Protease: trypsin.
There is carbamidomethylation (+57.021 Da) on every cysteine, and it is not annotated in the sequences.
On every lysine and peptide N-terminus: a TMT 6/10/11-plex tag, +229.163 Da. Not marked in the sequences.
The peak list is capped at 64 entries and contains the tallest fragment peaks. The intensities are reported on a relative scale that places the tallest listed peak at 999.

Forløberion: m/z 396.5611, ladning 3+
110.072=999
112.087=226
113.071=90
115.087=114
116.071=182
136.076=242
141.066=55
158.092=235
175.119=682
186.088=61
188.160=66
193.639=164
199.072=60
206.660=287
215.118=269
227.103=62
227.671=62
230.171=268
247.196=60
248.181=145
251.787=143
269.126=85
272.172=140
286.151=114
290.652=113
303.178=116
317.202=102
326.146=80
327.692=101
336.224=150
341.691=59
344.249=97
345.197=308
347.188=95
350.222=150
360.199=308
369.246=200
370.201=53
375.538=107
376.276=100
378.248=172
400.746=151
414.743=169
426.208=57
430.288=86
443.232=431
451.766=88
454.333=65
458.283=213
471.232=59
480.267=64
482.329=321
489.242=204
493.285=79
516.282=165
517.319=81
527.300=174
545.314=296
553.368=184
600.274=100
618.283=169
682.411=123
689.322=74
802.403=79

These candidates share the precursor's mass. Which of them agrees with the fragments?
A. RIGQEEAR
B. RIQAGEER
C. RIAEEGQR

Candidate C: RIAEEGQR. Number of matched b and y ions: 4 for A, 4 for B and 10 for C.

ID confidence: high
Fragment matches:
175.119: y1
303.178: y2
360.199: y3
489.242: y4
618.283: y5
689.322: y6
802.403: y7
193.639: b1^2
350.222: b4^2
414.743: b5^2
158.092: y1-NH3
286.151: y2-NH3
471.232: y4-H2O
600.274: y5-H2O
482.329: b2-NH3
553.368: b3-NH3
682.411: b4-NH3
112.087: immonium R-NH3
230.171: cleaved tag